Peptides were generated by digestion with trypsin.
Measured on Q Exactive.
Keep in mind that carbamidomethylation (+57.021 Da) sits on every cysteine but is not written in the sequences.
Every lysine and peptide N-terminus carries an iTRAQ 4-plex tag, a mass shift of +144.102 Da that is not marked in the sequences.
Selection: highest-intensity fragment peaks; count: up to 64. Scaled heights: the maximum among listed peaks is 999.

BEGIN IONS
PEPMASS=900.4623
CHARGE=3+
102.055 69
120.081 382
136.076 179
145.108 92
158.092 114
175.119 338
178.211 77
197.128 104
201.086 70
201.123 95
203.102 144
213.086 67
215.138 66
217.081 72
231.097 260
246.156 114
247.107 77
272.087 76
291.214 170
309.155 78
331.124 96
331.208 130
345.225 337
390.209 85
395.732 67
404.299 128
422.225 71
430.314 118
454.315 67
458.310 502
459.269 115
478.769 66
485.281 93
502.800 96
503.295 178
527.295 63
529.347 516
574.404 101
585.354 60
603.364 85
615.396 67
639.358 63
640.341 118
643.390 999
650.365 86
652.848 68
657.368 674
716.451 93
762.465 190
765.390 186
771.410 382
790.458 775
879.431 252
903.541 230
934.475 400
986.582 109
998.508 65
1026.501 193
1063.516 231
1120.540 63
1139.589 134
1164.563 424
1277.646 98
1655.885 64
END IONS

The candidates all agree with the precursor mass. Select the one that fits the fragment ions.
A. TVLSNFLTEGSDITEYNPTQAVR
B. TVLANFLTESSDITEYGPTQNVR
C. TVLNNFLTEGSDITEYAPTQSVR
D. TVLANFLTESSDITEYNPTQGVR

D fits best.

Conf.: 0.99
Interpreted peaks: b5 = 643.39, b6 = 790.46, y6 = 657.37, b4 = 529.35, b3 = 458.31, y10 = 1164.56, y8 = 934.48, imm F = 120.08, y7 = 771.41, y1 = 175.12, b2 = 345.23, int TE = 231.10, y9 = 1063.52, b7 = 903.54, a6 = 762.47, imm Y = 136.08, int TE-CO = 203.10, y3 = 331.21, a3 = 430.31, y6-NH3 = 640.34, y4 = 459.27, y1-NH3 = 158.09, b1 = 246.16, b8-H2O = 986.58, int LT-H2O = 197.13, y11 = 1277.65, cleaved tag = 145.11, int ES = 217.08, imm E = 102.06, int TE-H2O = 213.09, a5 = 615.40, int LT = 215.14, y6-H2O = 639.36